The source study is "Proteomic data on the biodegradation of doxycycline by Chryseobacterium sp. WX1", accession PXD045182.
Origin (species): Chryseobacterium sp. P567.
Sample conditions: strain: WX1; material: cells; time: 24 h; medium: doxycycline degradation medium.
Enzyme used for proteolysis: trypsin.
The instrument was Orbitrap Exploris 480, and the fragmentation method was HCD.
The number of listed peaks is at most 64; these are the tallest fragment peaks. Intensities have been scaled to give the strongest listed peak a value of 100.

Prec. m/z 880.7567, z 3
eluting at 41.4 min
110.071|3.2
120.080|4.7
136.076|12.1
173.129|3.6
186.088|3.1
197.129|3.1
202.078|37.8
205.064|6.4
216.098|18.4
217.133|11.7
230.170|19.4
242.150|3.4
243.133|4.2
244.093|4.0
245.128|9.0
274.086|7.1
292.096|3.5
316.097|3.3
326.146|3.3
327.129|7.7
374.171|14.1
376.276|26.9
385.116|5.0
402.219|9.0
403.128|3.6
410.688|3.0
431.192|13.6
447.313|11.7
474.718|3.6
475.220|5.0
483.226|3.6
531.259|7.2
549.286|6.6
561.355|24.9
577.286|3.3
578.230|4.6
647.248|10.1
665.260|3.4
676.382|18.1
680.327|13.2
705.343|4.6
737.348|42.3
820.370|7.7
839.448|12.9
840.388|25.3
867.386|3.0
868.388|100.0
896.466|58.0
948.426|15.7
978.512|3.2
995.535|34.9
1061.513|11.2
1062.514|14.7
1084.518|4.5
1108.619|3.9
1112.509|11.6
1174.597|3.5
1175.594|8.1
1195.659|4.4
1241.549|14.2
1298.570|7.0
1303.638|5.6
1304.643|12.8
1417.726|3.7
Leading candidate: [TMT6plex]-GDFMGMPFEGM[Oxidation]SIVGYDNAK[TMT6plex]
Chance of being right: 99%
PTMs: a TMT 6/10/11-plex tag on the N-terminus, oxidation on M11 and a TMT 6/10/11-plex tag on K20 | Elemental formula: C111[13C]8H180N24[15N]2O35S3 | Precursor mass error: +0.3 ppm | Protein match: DUF1579 domain-containing protein (EU348_19245, A0A411DS50) | Residues: 109-128 | Residues the ladder does not order: G1-D2, P7-F8
Fragment ions:
110.071|3.2 (?)
120.080|4.7 (F immonium)
136.076|12.1 (Y immonium)
173.129|3.6 (?)
186.088|3.1 (internal-NA)
197.129|3.1 (?)
202.078|37.8 (?)
205.064|6.4 (internal-GM[Oxidation])
216.098|18.4 (?)
217.133|11.7 (internal-PF-CO)
230.170|19.4 (cleaved tag)
242.150|3.4 (?)
243.133|4.2 (?)
244.093|4.0 (?)
245.128|9.0 (internal-PF)
274.086|7.1 (internal-GM[Oxidation]S-H2O)
292.096|3.5 (internal-GM[Oxidation]S)
316.097|3.3 (?)
326.146|3.3 (?)
327.129|7.7 (?)
374.171|14.1 (internal-PFE)
376.276|26.9 (y1)
385.116|5.0 (?)
402.219|9.0 (b2)
403.128|3.6 (?)
410.688|3.0 (?)
431.192|13.6 (internal-PFEG)
447.313|11.7 (y2)
474.718|3.6 (?)
475.220|5.0 (?)
483.226|3.6 (?)
531.259|7.2 (?)
549.286|6.6 (b3)
561.355|24.9 (y3)
577.286|3.3 (?)
578.230|4.6 (internal-PFEGM[Oxidation])
647.248|10.1 (?)
665.260|3.4 (internal-PFEGM[Oxidation]S)
676.382|18.1 (y4)
680.327|13.2 (b4)
705.343|4.6 (?)
737.348|42.3 (b5)
820.370|7.7 (?)
839.448|12.9 (y5)
840.388|25.3 (a6)
867.386|3.0 (?)
868.388|100.0 (b6)
896.466|58.0 (y6)
948.426|15.7 (?)
978.512|3.2 (y7-NH3)
995.535|34.9 (y7)
1061.513|11.2 (?)
1062.514|14.7 (?)
1084.518|4.5 (a8)
1108.619|3.9 (y8)
1112.509|11.6 (b8)
1174.597|3.5 (?)
1175.594|8.1 (?)
1195.659|4.4 (y9)
1241.549|14.2 (b9)
1298.570|7.0 (b10)
1303.638|5.6 (?)
1304.643|12.8 (?)
1417.726|3.7 (?)